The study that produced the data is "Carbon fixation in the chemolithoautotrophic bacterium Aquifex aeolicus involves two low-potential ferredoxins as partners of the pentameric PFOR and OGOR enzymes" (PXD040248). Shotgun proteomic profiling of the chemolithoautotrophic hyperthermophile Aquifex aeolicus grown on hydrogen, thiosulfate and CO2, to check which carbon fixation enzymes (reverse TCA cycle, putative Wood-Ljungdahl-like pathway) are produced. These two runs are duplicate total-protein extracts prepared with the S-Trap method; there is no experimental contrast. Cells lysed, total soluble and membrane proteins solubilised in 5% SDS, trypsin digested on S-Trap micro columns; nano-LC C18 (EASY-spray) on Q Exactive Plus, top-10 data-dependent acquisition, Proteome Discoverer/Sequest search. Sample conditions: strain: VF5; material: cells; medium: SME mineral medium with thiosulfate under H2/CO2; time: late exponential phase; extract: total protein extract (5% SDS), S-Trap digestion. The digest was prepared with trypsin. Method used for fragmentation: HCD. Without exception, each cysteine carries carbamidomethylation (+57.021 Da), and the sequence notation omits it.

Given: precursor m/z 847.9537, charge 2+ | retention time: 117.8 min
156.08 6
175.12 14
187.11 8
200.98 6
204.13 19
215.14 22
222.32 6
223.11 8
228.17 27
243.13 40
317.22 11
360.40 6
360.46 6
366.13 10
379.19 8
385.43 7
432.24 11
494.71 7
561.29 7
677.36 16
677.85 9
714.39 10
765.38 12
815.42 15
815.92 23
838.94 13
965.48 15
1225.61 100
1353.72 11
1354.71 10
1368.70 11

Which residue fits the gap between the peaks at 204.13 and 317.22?
That is a gap of 113.09, so it matches leucine or isoleucine (L/I) (residue mass 113.08).

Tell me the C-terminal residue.
That is lysine (K).

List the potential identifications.
EIVKPYSIGFEDLGK
Reliability: almost certain

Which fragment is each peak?
187.11  y2-17
204.13  y2
215.14  a2
228.17  internal-VK
243.13  b2
317.22  y3
432.24  y4
561.29  y5
677.36  y12(2+)
765.38  y7
838.94  parent-18(2+)
965.48  y9
1225.61  y11
1353.72  y12

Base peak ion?
m/z 1225.61 represents y11, namely the last 11 residues (PYSIGFEDLGK), charge 1+.